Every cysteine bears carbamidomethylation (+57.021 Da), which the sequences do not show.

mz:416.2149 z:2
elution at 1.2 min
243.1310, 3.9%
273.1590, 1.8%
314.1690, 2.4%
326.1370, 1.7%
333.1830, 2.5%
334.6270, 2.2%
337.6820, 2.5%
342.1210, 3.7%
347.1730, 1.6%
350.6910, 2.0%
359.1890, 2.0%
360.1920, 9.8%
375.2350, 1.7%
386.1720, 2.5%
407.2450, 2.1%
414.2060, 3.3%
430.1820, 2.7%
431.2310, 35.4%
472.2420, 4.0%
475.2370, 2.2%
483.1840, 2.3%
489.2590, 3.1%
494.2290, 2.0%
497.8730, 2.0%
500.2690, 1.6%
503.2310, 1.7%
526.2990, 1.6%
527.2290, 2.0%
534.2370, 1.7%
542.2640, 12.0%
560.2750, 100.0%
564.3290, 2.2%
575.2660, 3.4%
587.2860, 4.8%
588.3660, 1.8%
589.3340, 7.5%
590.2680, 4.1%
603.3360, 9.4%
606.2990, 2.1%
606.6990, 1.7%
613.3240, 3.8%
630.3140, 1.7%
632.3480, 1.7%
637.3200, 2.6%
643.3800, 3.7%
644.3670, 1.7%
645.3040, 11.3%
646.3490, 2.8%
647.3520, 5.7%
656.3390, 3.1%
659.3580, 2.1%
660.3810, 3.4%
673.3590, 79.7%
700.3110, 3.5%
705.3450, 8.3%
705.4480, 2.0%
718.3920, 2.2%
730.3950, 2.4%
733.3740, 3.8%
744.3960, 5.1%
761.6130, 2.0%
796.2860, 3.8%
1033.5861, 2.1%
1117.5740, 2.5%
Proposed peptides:
1. SAIEAANR - 99%
Modified residues: none; Error: -11.3 ppm; Source protein: Iron-sulfur cluster biogenesis chaperone, mitochondrial (PDIGIT_LOCUS10318, A0A9W4UK86); Species: Periconia digitata
Fragment matches:
243.1310, 3.9% IE internal
273.1590, 1.8% none
314.1690, 2.4% AIE internal
326.1370, 1.7% none
333.1830, 2.5% none
334.6270, 2.2% none
337.6820, 2.5% none
342.1210, 3.7% none
347.1730, 1.6% none
350.6910, 2.0% none
359.1890, 2.0% none
360.1920, 9.8% y3
375.2350, 1.7% none
386.1720, 2.5% none
407.2450, 2.1% none
414.2060, 3.3% y4-NH3
430.1820, 2.7% none
431.2310, 35.4% y4
472.2420, 4.0% b5
475.2370, 2.2% none
483.1840, 2.3% none
489.2590, 3.1% none
494.2290, 2.0% none
497.8730, 2.0% none
500.2690, 1.6% none
503.2310, 1.7% none
526.2990, 1.6% none
527.2290, 2.0% none
534.2370, 1.7% none
542.2640, 12.0% y5-H2O
560.2750, 100.0% y5
564.3290, 2.2% none
575.2660, 3.4% none
587.2860, 4.8% none
588.3660, 1.8% none
589.3340, 7.5% none
590.2680, 4.1% none
603.3360, 9.4% none
606.2990, 2.1% none
606.6990, 1.7% none
613.3240, 3.8% none
630.3140, 1.7% none
632.3480, 1.7% none
637.3200, 2.6% none
643.3800, 3.7% none
644.3670, 1.7% none
645.3040, 11.3% none
646.3490, 2.8% none
647.3520, 5.7% none
656.3390, 3.1% y6-NH3
659.3580, 2.1% none
660.3810, 3.4% none
673.3590, 79.7% y6
700.3110, 3.5% none
705.3450, 8.3% none
705.4480, 2.0% none
718.3920, 2.2% none
730.3950, 2.4% none
733.3740, 3.8% none
744.3960, 5.1% y7
761.6130, 2.0% none
796.2860, 3.8% none
1033.5861, 2.1% none
1117.5740, 2.5% none

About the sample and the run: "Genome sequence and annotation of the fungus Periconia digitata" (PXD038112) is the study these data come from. Sample source (organism): Periconia digitata. The sample: strain: Y3 (CNCM I-4278); material: mycelium. Proteolysis: trypsin. The spectra were recorded on timsTOF Pro.